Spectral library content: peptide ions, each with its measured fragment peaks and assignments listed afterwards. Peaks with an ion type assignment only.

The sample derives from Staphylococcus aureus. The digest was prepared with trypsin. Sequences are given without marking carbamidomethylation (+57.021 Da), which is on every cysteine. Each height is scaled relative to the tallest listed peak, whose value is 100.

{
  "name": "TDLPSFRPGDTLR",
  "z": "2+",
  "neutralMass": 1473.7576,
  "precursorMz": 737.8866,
  "masses": [120.081,157.109,158.092,175.119,187.145,215.139,217.082,389.250,481.261,486.263,564.793,573.309,620.843,621.341,629.849,658.353,728.885,817.421,1031.523,1086.523,1128.582,1300.646],
  "heights": [2.2,1.5,1.1,13.7,3.9,1.3,5.4,24.4,1.1,1.4,6.5,6.7,4.4,5.7,100.0,5.9,2.7,2.2,2.6,13.9,7.2,1.6],
  "annotation": ["Imm-F","y1-H2O","y1-NH3","y1","internal TL-CO","internal TL","b2","y3","y8++","y4-H2O","y10-NH3++","y10++","y11-H2O++","y11-NH3++","y11++","y6","precursor-H2O++","b7","y9-NH3","b10","y10-NH3","b12"]
}
Reliability: confident, 99%

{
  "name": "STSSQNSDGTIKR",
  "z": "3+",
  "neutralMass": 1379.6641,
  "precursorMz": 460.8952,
  "masses": [101.071,147.076,157.061,161.092,171.077,175.072,175.119,189.087,198.088,202.082,216.098,258.109,278.683,285.119,287.688,303.129,303.213,388.716,416.299,437.222,445.738,500.763,501.257,509.769,517.344,544.775,553.285,574.368,587.795,588.291,596.800,689.396,776.427,872.455,873.444,890.471,1001.502,1018.524],
  "heights": [38.0,21.8,8.6,100.0,52.6,13.9,37.4,70.8,5.8,6.1,20.4,18.7,13.8,11.9,23.5,8.2,17.9,15.5,17.1,9.5,35.5,35.7,65.9,20.2,7.9,6.8,56.9,69.5,19.2,21.3,90.2,41.2,53.1,9.7,18.5,67.3,9.1,8.2],
  "annotation": ["Imm-Q","internal SS-CO","internal SS-H2O","a2","b2-H2O","internal SS","y1","b2","internal SQ-H2O","internal NS","internal SQ","b3-H2O","y5-H2O++","internal SSQ-H2O","y5++","internal SSQ","y2","y7++","y3","y8-NH3++","y8++","y9-H2O++","y9-NH3++","y9++","y4","y10-NH3++","y10++","y5","y11-H2O++","y11-NH3++","y11++","y6","y7","y8-H2O","y8-NH3","y8","y9-NH3","y9"]
}
Reliability: confident, 99%